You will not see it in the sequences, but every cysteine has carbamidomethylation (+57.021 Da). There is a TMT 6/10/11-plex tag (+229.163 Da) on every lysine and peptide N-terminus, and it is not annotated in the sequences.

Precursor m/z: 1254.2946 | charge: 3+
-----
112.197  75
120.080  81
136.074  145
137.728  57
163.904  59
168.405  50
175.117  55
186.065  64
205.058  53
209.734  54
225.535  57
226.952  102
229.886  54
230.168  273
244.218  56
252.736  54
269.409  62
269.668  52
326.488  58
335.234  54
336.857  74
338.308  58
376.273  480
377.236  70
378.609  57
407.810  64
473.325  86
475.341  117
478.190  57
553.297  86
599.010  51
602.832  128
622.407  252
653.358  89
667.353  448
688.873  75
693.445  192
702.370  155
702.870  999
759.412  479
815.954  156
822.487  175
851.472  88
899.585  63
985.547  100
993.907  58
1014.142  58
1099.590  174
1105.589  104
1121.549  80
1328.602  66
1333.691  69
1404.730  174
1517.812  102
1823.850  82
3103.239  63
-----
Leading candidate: MKEEEVEALLAGQEDSNGCINYEAFVK
Estimated confidence: 0.99
Mods: only the fixed ones; Formula: C155[13C]12H265N36[15N]3O54S2; Calculated monoisotopic mass: 3759.8944 Da; Share of listed intensity explained: 68%; Bond coverage: 14 of 26; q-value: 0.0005; Neutral mass: 3759.862 Da; Residues whose order the peaks leave open: M1-E5, G12-I20
Fragment annotation: y1 376.273, y2 475.341, y3 622.407, y4 693.445, y5 822.487, y6 985.547, y7 1099.590, b5 1105.589, b5^2 553.297, b6^2 602.832, b7 1333.691, b7^2 667.353, b8 1404.730, b8^2 702.870, b9 1517.812, b9^2 759.412, b10^2 815.954, b11^2 851.472, int NYEA 478.190, immonium F 120.080, immonium Y 136.074, cleaved tag 230.168

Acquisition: Digestion enzyme: trypsin. Acquired with HCD fragmentation.